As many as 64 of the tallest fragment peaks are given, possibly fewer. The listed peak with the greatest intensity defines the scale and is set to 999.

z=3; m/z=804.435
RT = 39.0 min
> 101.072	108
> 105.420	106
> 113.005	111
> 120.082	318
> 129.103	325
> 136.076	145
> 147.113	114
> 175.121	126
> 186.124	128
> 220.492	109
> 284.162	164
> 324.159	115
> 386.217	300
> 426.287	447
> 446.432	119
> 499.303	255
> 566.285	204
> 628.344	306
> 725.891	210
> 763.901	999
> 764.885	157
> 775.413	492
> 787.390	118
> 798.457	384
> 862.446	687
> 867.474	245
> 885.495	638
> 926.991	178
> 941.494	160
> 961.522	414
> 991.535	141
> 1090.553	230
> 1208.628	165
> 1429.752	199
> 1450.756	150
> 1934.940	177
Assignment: GRVIPFQSPPELEVSFELPNR
Match probability: 0.99
Mods: none; Explained intensity: 76%; Bond coverage: 13 of 20; Source protein: Predicted ATPase of the ABC class (SAMN02745219_00454, A0A1M6BNC2); Location: 219-239; Precursor neutral mass: 2410.283 Da
Fragment annotation:
> 101.072	108 imm Q
> 105.420	106 n/a
> 113.005	111 n/a
> 120.082	318 imm F
> 129.103	325 n/a
> 136.076	145 n/a
> 147.113	114 n/a
> 175.121	126 y1
> 186.124	128 n/a
> 220.492	109 n/a
> 284.162	164 n/a
> 324.159	115 int. PPE
> 386.217	300 y3
> 426.287	447 b4
> 446.432	119 n/a
> 499.303	255 y4
> 566.285	204 int. PPELE
> 628.344	306 y5
> 725.891	210 b13^2
> 763.901	999 y13^2
> 764.885	157 n/a
> 775.413	492 y6
> 787.390	118 n/a
> 798.457	384 b7
> 862.446	687 y7
> 867.474	245 b8-18
> 885.495	638 b8
> 926.991	178 n/a
> 941.494	160 n/a
> 961.522	414 y8
> 991.535	141 n/a
> 1090.553	230 y9
> 1208.628	165 b11
> 1429.752	199 y12
> 1450.756	150 b13
> 1934.940	177 n/a

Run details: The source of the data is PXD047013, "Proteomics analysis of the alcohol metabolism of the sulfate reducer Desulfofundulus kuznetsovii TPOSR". The analysed material came from Desulfofundulus sp. TPOSR. Conditions of this sample: strain: TPOSR (DSM 110707); genome: GCF_011393055.1; material: cells; treatment: lactate (20 mM) as electron donor; time: mid-exponential phase. Proteolysis was carried out with trypsin. Note that the data were acquired on Orbitrap Exploris 480 with HCD fragmentation.